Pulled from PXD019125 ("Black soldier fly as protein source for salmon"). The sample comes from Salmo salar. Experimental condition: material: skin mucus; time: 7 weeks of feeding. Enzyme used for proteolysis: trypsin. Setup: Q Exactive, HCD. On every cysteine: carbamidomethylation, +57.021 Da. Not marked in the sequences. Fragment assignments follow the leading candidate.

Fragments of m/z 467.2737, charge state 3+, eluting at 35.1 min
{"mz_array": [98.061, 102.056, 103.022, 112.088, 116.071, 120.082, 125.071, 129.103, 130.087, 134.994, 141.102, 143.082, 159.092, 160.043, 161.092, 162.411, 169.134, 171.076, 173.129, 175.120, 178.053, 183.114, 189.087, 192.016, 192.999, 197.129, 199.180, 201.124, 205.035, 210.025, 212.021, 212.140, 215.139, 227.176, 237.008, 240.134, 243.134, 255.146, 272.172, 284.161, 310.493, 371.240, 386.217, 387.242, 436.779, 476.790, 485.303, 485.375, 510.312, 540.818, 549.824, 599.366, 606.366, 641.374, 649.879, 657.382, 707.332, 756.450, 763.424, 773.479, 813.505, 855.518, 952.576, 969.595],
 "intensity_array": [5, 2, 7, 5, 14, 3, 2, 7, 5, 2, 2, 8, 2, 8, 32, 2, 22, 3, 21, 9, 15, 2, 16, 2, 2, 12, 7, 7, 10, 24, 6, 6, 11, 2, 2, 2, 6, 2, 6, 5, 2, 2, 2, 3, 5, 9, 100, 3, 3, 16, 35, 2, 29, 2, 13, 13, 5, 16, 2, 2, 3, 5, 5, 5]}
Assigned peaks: 175.120 -> y(1) +R; 272.172 -> y(2) +P; 371.240 -> y(3) +V; 773.479 -> y(6) +VFR; 387.242 -> y(6)++; 436.779 -> y(7)++ +V; 969.595 -> y(8) +P; 485.303 -> y(8)++; 549.824 -> y(9)++ +E; 606.366 -> y(10)++ +I; 649.879 -> y(11)++ +S; 189.087 -> b(2) +TS; 255.146 -> y(2)-NH3; 510.312 -> y(4)-NH3; 657.382 -> y(5)-NH3; 756.450 -> y(6)-NH3; 855.518 -> y(7)-NH3; 952.576 -> y(8)-NH3; 476.790 -> y(8)-NH3++; 540.818 -> y(9)-H2O++; 641.374 -> y(11)-NH3++; 171.076 -> b(2)-H2O; 284.161 -> b(3)-H2O; 161.092 -> a(2); 169.134 -> int(PV-CO); 173.129 -> int(SI-CO); 183.114 -> int(SI-H2O); 197.129 -> int(PV); 201.124 -> int(SI); 215.139 -> int(IE-CO); 243.134 -> int(IE); 599.366 -> int(PVVFR); 102.056 -> E immonium; 112.088 -> R-NH3 immonium; 120.082 -> F immonium
Call: TSIEPVVFRVPR (0.99)
Formula: C64H106N18O17; Monoisotopic mass: 1398.7983 Da; Precursor mass error: +0.7 ppm; Intensity explained: 73%; Protein match: Coronin (coro7, A0ABM3EXN9); Position in protein: 810-821; Taxon: Salmo salar; Observed mass: 1398.799 Da; Residues the ladder does not order: V7-R9